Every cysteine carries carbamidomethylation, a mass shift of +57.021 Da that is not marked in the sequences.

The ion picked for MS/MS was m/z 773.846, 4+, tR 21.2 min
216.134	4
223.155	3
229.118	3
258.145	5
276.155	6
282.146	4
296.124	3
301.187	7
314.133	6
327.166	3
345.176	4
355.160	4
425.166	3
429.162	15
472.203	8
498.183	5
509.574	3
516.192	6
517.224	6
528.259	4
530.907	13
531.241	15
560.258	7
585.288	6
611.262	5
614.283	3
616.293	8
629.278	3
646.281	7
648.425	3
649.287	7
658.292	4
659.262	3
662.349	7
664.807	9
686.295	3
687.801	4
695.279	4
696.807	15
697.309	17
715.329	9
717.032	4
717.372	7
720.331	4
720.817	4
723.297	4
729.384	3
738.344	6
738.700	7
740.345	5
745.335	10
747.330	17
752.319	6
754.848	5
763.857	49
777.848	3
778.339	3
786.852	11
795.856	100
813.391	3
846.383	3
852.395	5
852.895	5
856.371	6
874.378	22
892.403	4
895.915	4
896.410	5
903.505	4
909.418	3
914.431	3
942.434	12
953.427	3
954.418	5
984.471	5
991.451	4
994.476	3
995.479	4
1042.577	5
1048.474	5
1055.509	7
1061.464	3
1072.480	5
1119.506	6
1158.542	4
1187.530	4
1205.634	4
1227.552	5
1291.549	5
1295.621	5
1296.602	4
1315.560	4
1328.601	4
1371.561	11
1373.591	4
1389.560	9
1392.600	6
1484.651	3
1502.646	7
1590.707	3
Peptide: SKEGDVEEPTDDSLPTTGDAGGREPM[+15.9949]EEK (almost certain, 99%)
Matched intensity: 74%; Protein: General transcription factor 3C polypeptide 4 (GTF3C4, Q9UKN8)
Interpreted peaks: y2 at 276.155 | y5 at 649.287 | y8 at 991.451 | y9 at 1048.474 | y10 at 1119.506 | y10(2+) at 560.258 | y12 at 1291.549 | y12(2+) at 646.281 | y13 at 1392.600 | y13(2+) at 696.807 | y14(2+) at 747.330 | y15 at 1590.707 | y15(2+) at 795.856 | y15(3+) at 530.907 | y16(2+) at 852.395 | y17(2+) at 895.915 | y18(2+) at 953.427 | y20(2+) at 1061.464 | b2 at 216.134 | b3 at 345.176 | b5 at 517.224 | b6 at 616.293 | b7 at 745.335 | b8 at 874.378 | b10 at 1072.480 | b13 at 1389.560 | b13(2+) at 695.279 | b14 at 1502.646 | y2-18 at 258.145 | y5-64 at 585.288 | y9-64 at 984.471 | y10-64 at 1055.509 | y10-64(2+) at 528.259 | y12-64 at 1227.552 | y12-64(2+) at 614.283 | y13-64 at 1328.601 | y13-64(2+) at 664.807 | y13-18(2+) at 687.801 | y14-64(2+) at 715.329 | y15-64(2+) at 763.857 | y15-18(2+) at 786.852 | b3-18 at 327.166 | b8-18 at 856.371 | b13-18 at 1371.561 | b17-18(2+) at 892.403 | a8 at 846.383 | internal VE at 229.118 | internal PTD-18 at 296.124 | internal PTD at 314.133 | internal PTDD at 429.162 | internal PTTGD at 472.203 | internal PTDDS at 516.192 | internal PTDDSL at 629.278 | y15(3+) 13C at 531.241 | y13(2+) 13C at 697.309 | y16(2+) 13C at 852.895 | y17(2+) 13C at 896.410

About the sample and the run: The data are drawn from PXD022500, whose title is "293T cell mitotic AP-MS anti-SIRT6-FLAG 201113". The sample analysed here came from Homo sapiens. Experimental condition: strain: HEK293T; material: cells; treatment: paclitaxel (mitotic arrest); time: mitosis; medium: DMEM with 10% fetal bovine serum; extract: anti-FLAG immunoprecipitation, in-gel digest. Digestion protease: trypsin. Which instrument and fragmentation? Q Exactive HF and HCD.